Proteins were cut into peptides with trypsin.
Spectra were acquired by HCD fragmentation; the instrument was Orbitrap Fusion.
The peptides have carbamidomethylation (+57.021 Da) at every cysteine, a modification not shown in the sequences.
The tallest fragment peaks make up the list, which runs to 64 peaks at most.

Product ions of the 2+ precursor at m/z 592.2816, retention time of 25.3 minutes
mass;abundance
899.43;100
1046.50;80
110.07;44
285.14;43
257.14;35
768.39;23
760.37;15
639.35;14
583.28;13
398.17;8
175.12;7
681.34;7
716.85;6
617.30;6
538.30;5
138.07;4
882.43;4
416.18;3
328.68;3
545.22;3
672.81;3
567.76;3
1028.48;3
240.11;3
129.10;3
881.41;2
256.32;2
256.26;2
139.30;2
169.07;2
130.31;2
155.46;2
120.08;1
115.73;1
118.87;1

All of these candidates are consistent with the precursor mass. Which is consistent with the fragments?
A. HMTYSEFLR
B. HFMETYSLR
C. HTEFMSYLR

Option B: HFMETYSLR.

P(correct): 99%
Peaks accounted for: 899.43 is y7, 1046.50 is y8, 110.07 is Imm-H, 285.14 is b2, 257.14 is a2, 768.39 is y6, 639.35 is y5, 583.28 is p-H2O++, 398.17 is b3-H2O, 175.12 is y1, 538.30 is y4, 416.18 is b3, 545.22 is b4, 1028.48 is y8-H2O, 881.41 is y7-H2O, 120.08 is Imm-F